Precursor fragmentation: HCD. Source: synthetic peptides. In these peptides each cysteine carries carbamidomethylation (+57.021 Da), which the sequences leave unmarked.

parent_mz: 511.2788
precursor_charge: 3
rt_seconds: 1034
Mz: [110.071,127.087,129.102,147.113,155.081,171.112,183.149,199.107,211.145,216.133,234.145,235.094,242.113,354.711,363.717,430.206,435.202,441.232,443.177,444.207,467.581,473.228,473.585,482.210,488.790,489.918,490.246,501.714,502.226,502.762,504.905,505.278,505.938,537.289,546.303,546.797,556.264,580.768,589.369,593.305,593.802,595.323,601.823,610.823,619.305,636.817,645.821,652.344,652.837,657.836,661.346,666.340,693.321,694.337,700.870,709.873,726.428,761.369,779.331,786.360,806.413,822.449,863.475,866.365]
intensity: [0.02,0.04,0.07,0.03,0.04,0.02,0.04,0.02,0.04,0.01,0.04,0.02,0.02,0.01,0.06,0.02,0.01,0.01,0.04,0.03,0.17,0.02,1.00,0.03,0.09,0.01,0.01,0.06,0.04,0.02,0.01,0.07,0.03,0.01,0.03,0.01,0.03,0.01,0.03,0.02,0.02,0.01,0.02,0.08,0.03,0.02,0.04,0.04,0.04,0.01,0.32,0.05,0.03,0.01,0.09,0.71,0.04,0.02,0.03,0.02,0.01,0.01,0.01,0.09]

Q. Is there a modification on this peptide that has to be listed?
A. None to report.

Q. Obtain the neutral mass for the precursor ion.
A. 1530.815 Da; that is (m/z − 1.00728) times 3.

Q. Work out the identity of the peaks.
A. 110.071: immonium H, 129.102: y1-H2O, 147.113: y1, 171.112: int(PT-CO), 183.149: a2, 199.107: int(PT), 211.145: b2, 216.133: y2-H2O, 234.145: y2, 354.711: y6-H2O++, 363.717: y6++, 441.232: b4, 443.177: int(PTED), 473.585: y12+++, 488.790: y8++, 505.278: prec-H2O+++, 546.303: y9++, 556.264: b5, 589.369: y5, 601.823: y10-H2O++, 610.823: y10++, 652.344: y11-H2O++, 652.837: y11-NH3++, 661.346: y11++, 693.321: int(PTEDLH), 700.870: y12-H2O++, 709.873: y12++, 726.428: y6, 806.413: b7

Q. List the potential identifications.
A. IPTEDLHHNLKSK - 99%